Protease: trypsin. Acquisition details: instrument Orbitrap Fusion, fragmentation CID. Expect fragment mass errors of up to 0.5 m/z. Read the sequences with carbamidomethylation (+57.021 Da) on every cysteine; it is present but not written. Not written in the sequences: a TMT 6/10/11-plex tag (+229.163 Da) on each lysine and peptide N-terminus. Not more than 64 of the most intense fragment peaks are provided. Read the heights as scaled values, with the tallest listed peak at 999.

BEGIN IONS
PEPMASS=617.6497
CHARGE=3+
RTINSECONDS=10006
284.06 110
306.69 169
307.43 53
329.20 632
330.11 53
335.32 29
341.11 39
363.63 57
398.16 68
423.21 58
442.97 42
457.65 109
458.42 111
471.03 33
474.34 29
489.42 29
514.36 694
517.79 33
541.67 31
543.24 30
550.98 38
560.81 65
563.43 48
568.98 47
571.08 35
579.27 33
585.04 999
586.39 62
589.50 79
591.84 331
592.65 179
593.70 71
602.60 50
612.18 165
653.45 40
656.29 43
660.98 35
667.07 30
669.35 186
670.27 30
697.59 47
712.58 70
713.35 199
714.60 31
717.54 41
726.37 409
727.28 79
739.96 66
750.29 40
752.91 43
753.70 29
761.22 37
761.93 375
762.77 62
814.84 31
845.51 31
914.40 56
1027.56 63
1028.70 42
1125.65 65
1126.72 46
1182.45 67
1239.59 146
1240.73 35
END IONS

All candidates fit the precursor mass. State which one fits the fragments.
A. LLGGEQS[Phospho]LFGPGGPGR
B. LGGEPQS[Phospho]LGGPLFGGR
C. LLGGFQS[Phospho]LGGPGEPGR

C, sequence LLGGFQS[Phospho]LGGPGEPGR.

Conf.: confident
Labelled peaks:
y6++: 306.69
y3: 329.20
y4: 458.42
b8-H3PO4++: 514.36
b8++: 563.43
precursor-H3PO4+++: 585.04
b9++: 591.84
y6: 612.18
y7: 669.35
y7 isotope: 670.27
b13-H3PO4++: 713.35
b5: 717.54
y8: 726.37
y8 isotope: 727.28
b13++: 761.93
b6: 845.51
b8-H3PO4: 1027.56
b8-H3PO4 isotope: 1028.70
b8: 1125.65
b8 isotope: 1126.72
b10: 1239.59